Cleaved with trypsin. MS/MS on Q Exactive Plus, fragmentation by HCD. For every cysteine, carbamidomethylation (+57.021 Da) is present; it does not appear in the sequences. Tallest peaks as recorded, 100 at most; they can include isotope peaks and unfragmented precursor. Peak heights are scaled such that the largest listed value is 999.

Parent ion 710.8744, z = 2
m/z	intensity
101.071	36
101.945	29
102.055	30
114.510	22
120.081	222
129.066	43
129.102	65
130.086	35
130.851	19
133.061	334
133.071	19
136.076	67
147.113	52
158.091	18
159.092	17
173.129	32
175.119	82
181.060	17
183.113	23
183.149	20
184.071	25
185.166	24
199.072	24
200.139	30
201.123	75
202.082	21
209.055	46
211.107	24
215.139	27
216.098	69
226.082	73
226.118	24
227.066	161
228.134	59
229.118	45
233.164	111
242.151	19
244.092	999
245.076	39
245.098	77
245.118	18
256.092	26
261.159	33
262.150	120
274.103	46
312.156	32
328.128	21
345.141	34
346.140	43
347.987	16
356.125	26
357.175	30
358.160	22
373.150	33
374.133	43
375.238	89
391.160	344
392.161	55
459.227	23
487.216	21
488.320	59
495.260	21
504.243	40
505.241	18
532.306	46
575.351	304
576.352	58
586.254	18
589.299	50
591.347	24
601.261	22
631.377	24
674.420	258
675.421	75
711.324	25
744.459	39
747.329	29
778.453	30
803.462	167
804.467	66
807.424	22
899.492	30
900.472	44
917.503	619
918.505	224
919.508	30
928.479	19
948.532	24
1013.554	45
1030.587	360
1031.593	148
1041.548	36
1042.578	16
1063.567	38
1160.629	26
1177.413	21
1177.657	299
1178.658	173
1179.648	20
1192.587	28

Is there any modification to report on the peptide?
No, none to report.

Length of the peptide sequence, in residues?
Length: 12 residues.

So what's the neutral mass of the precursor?
A neutral mass of 1419.734 Da follows from (m/z − 1.00728) × 2.

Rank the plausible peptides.
1) DQFLNEVSLLSR	very strong, 99%

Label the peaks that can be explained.
| m/z | ion |
|---|---|
| 175.119 | y1 +R |
| 262.150 | y2 +S |
| 375.238 | y3 +L |
| 488.320 | y4 +L |
| 575.351 | y5 +S |
| 674.420 | y6 +V |
| 803.462 | y7 +E |
| 917.503 | y8 +N |
| 1030.587 | y9 +L |
| 1177.657 | y10 +F |
| 244.092 | b2 +DQ |
| 391.160 | b3 +F |
| 504.243 | b4 +L |
| 747.329 | b6 +NE |
| 158.091 | y1-NH3 |
| 899.492 | y8-H2O |
| 900.472 | y8-NH3 |
| 1013.554 | y9-NH3 |
| 1160.629 | y10-NH3 |
| 226.082 | b2-H2O |
| 227.066 | b2-NH3 |
| 373.150 | b3-H2O |
| 374.133 | b3-NH3 |
| 487.216 | b4-NH3 |
| 601.261 | b5-NH3 |
| 216.098 | a2 |
| 173.129 | internal SL-CO |
| 183.113 | internal SL-H2O |
| 200.139 | internal LN-CO |
| 201.123 | internal SL |
| 211.107 | internal EV-H2O |
| 228.134 | internal LN |
| 229.118 | internal EV |
| 233.164 | internal FL-CO |
| 261.159 | internal FL |
| 357.175 | internal LNE |
| 101.071 | imm Q |
| 102.055 | imm E |
| 120.081 | imm F |
| 245.098 | b2 13C |
| 392.161 | b3 13C |
| 576.352 | y5 13C |
| 675.421 | y6 13C |
| 804.467 | y7 13C |
| 918.505 | y8 13C |
| 919.508 | y8 13C2 |
| 1031.593 | y9 13C |
| 1178.658 | y10 13C |

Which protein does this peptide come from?
non-specific serine/threonine protein kinase (AXG93_285s1220, A0A176VTL0), residues 658 to 669 (other genes whose proteins hold it: 1).

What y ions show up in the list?
y1, y2, y3, y4, y5, y6, y7, y8, y9 and y10.

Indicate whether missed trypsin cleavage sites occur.
Count: 0.

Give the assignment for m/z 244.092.
m/z 244.092 is labelled b2, which refers to the first 2 residues (DQ), charge 1+.